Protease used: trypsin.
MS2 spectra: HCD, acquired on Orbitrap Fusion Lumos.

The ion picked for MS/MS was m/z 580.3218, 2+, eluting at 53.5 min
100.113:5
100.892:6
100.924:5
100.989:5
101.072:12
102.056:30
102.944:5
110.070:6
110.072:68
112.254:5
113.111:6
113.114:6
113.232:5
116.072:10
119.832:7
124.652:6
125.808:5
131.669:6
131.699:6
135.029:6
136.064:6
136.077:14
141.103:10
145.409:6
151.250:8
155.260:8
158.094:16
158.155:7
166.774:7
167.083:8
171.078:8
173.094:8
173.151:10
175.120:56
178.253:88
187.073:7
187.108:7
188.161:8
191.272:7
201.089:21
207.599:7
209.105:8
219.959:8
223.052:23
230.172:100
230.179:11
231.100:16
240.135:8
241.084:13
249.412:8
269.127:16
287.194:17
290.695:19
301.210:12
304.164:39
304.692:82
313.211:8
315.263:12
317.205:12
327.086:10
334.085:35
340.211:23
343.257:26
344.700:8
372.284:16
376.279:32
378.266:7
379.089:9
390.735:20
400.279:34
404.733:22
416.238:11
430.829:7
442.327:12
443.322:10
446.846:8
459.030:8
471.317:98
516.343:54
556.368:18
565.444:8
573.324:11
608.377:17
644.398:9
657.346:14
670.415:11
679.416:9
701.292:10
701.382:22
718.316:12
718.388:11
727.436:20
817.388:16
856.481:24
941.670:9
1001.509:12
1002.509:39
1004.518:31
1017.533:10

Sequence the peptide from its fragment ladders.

Precursor: m/z 580.3218; charge: 2+; neutral mass: 1158.629 Da.

y series from the C-terminal end, starting value H2O + H+ (19.018):
y1 175.120: +156.102 = R
y2 304.164: +129.044 = E
y 718.316: +414.152 = an open gap
y 817.388: +99.072 = V
The last y ion falls 342.25 short of MH+, which corresponds to L/I with the terminal +229.16

b-ion series, N-terminus onward, starting at 1.007 (a proton):
b1 343.257: +342.250 = L/I with the terminal +229.16
b2 442.327: +99.070 = V
b3 556.368: +114.041 = N
b4 670.415: +114.047 = N
b5 727.436: +57.021 = G
b6 856.481: +129.045 = E
The gap from the last b ion to the whole peptide (MH+, less water) is 285.14, which corresponds to perhaps E + R, or V + W (order unknown)

[TMT6plex]-LVNNGEER, calculated mass 1158.620 Da, is the peptide that was matched. The steps do not tell L from I, so the letters chosen there are not shown by the ladders.

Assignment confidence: near certain, 99%
Fragment matches: 230.17 [tag ion]; 175.12 [y1]; 304.16 [y2]; 102.06 [Imm-E]; 343.26 [b1]; 856.48 [b6]; 727.44 [b5]; 556.37 [b3]; 158.09 [y1-NH3]; 817.39 [y7]; 315.26 [a1]; 442.33 [b2]; 718.32 [y6]; 670.42 [b4]; 701.29 [y6-NH3]